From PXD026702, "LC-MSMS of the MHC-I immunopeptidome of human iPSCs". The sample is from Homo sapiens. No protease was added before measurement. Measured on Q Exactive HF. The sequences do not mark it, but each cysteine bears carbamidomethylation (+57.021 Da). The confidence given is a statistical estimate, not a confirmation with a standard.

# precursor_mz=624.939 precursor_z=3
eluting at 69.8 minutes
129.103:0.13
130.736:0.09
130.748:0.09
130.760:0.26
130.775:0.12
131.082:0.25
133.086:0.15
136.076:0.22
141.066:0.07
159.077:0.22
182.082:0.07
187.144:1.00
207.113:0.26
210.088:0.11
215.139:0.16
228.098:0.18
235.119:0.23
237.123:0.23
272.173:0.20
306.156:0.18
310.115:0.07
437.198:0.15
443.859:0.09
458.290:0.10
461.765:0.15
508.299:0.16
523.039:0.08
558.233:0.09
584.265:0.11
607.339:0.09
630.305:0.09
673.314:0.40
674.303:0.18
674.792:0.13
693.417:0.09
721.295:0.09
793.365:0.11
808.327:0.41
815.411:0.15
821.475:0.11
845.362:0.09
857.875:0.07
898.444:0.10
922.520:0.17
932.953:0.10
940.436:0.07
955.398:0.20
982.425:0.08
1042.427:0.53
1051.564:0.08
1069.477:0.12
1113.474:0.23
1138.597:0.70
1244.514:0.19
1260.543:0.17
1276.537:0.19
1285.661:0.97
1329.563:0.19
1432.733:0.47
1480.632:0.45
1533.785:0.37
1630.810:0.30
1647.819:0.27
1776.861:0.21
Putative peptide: GTSFSYTFHGDPHAMFA
ID confidence: 0.90
Runners-up: none in contention
PTMs: none
Elemental formula: C86H113N21O25S
Monoisotopic mass: 1871.7937 Da
Intensity explained: 17%
Bonds covered: 6 of 16
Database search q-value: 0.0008
Species: Homo sapiens
Order not fixed by the main ion series: G1-T2, S3-F4, S5-F8, G10-D11, P12-M15, F16-A17
Interpreted peaks:
237.123  y2
673.314  y6
845.362  y8
982.425  y9
1480.632  y13
857.875  y15++
159.077  b2
141.066  b2-H2O
228.098  b3-H2O
131.082  a2
136.076  imm. Y